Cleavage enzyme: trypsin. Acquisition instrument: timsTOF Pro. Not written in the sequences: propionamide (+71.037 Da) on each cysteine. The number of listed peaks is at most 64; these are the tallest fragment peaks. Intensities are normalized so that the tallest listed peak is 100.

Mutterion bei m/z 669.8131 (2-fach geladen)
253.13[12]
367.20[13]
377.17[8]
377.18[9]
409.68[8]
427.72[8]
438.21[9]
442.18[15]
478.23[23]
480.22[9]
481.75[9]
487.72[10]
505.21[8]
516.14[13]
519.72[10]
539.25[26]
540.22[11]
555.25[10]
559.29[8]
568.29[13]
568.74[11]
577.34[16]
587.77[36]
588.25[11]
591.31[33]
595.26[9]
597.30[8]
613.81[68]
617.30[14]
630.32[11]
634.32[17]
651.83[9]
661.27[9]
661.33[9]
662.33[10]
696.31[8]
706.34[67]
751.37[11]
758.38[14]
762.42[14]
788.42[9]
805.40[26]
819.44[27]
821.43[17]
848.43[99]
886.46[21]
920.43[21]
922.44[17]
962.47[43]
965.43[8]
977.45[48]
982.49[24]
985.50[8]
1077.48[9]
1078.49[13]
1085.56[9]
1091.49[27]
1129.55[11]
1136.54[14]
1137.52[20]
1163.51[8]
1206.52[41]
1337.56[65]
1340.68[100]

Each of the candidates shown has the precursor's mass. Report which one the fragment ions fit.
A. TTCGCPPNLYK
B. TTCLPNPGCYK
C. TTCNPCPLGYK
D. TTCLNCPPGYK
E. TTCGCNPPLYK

C, peptide TTCNPCPLGYK. Looking at matched b and y ions, we get 3 for A, 3 for B, 8 for C, 4 for D and 3 for E.

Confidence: near certain
Annotation:
y3	367.20
y8^2	481.75
y5	577.34
b5	588.25
y6	751.37
y7	848.43
y8	962.47
y9	1136.54